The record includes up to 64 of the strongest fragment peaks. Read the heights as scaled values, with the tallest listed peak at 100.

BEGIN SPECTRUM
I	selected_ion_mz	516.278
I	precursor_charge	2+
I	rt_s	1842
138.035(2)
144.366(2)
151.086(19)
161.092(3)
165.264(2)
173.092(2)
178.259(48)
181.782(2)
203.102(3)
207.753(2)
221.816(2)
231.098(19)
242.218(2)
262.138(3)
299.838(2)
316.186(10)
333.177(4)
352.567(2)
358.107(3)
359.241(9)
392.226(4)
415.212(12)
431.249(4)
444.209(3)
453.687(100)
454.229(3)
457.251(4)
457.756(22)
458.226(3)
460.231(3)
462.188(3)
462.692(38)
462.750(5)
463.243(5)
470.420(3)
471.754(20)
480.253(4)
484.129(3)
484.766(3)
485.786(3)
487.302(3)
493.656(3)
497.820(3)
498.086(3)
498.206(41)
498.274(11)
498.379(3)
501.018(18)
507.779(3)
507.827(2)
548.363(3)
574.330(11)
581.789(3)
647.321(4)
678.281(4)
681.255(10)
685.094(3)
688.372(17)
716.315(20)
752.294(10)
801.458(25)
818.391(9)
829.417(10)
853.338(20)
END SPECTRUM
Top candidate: TEINSQRIA 99%
Mods: none
Formula: C42H74N14O16
Monoisotopic mass: 1030.5407 Da
Share of listed intensity explained: 25%
Bond coverage: 7 of 8
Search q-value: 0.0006
Matched peaks:
801.458  y7
471.754  b8++
231.098  b2
688.372  y6
415.212  b7++
574.330  y5
829.417  b7
316.186  a3
359.241  y3
462.750  b8-H2O++
463.243  b8-NH3++
392.226  y7-H2O++
203.102  a2
458.226  b4
487.302  y4
444.209  int EINS

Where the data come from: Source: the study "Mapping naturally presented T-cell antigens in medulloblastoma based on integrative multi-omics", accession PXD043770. Species of origin: Homo sapiens. Which protease was used? None; the peptides were measured undigested. Fragmentation: CID; instrument: Orbitrap Fusion Lumos.